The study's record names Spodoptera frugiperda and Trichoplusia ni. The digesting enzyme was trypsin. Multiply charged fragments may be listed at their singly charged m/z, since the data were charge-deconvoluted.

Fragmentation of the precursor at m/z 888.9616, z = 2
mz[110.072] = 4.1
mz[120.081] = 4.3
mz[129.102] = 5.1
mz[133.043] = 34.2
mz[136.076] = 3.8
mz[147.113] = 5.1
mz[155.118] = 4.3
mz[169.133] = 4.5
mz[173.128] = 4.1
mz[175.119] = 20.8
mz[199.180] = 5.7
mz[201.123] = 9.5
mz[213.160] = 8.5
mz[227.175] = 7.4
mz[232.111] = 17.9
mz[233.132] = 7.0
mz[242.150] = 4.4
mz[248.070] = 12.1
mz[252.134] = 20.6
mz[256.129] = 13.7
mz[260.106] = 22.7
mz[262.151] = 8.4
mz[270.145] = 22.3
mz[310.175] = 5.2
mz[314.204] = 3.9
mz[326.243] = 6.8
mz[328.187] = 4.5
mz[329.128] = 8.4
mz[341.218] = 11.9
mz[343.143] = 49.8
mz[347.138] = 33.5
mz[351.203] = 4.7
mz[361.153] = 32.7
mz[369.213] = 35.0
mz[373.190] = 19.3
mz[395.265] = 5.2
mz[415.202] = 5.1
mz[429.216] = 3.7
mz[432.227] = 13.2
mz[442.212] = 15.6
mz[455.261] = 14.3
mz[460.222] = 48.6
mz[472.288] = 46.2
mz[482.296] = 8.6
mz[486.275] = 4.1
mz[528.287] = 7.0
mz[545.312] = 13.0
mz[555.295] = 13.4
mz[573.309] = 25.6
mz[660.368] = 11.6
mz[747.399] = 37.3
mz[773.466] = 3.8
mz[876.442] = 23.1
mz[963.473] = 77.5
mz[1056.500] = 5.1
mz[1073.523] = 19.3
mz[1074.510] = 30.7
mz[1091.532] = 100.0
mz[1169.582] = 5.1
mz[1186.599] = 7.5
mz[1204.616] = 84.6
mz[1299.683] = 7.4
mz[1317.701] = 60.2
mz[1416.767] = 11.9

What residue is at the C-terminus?
It is arginine (R).

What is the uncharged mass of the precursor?
The value is 1775.909 Da, the product of (m/z − 1.00728) and 2.

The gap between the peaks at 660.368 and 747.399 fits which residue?
Difference 87.031, in line with serine (S) (residue mass 87.032).

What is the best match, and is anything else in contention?
LSC[Carbamidomethyl]VLIQSESSTPLSR [99%]

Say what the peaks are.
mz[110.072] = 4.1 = ?
mz[120.081] = 4.3 = ?
mz[129.102] = 5.1 = ?
mz[133.043] = 34.2 = immonium C(cam)
mz[136.076] = 3.8 = ?
mz[147.113] = 5.1 = ?
mz[155.118] = 4.3 = ?
mz[169.133] = 4.5 = ?
mz[173.128] = 4.1 = a2
mz[175.119] = 20.8 = y1
mz[199.180] = 5.7 = internal LI-CO
mz[201.123] = 9.5 = b2
mz[213.160] = 8.5 = internal VL
mz[227.175] = 7.4 = internal LI
mz[232.111] = 17.9 = internal C[Carbamidomethyl]V-CO
mz[233.132] = 7.0 = ?
mz[242.150] = 4.4 = internal IQ
mz[248.070] = 12.1 = internal SC[Carbamidomethyl]
mz[252.134] = 20.6 = ?
mz[256.129] = 13.7 = ?
mz[260.106] = 22.7 = internal C[Carbamidomethyl]V
mz[262.151] = 8.4 = y2
mz[270.145] = 22.3 = ?
mz[310.175] = 5.2 = ?
mz[314.204] = 3.9 = ?
mz[326.243] = 6.8 = internal VLI
mz[328.187] = 4.5 = ?
mz[329.128] = 8.4 = internal SC[Carbamidomethyl]V-H2O
mz[341.218] = 11.9 = ?
mz[343.143] = 49.8 = b3-H2O
mz[347.138] = 33.5 = internal SC[Carbamidomethyl]V
mz[351.203] = 4.7 = ?
mz[361.153] = 32.7 = b3
mz[369.213] = 35.0 = ?
mz[373.190] = 19.3 = internal C[Carbamidomethyl]VL
mz[395.265] = 5.2 = ?
mz[415.202] = 5.1 = ?
mz[429.216] = 3.7 = ?
mz[432.227] = 13.2 = a4
mz[442.212] = 15.6 = b4-H2O
mz[455.261] = 14.3 = y4-NH3
mz[460.222] = 48.6 = b4
mz[472.288] = 46.2 = y4
mz[482.296] = 8.6 = ?
mz[486.275] = 4.1 = internal C[Carbamidomethyl]VLI
mz[528.287] = 7.0 = ?
mz[545.312] = 13.0 = a5
mz[555.295] = 13.4 = b5-H2O
mz[573.309] = 25.6 = b5
mz[660.368] = 11.6 = y6
mz[747.399] = 37.3 = y7
mz[773.466] = 3.8 = ?
mz[876.442] = 23.1 = y8
mz[963.473] = 77.5 = y9
mz[1056.500] = 5.1 = ?
mz[1073.523] = 19.3 = y10-H2O
mz[1074.510] = 30.7 = y10-NH3
mz[1091.532] = 100.0 = y10
mz[1169.582] = 5.1 = ?
mz[1186.599] = 7.5 = ?
mz[1204.616] = 84.6 = y11
mz[1299.683] = 7.4 = y12-H2O
mz[1317.701] = 60.2 = y12
mz[1416.767] = 11.9 = y13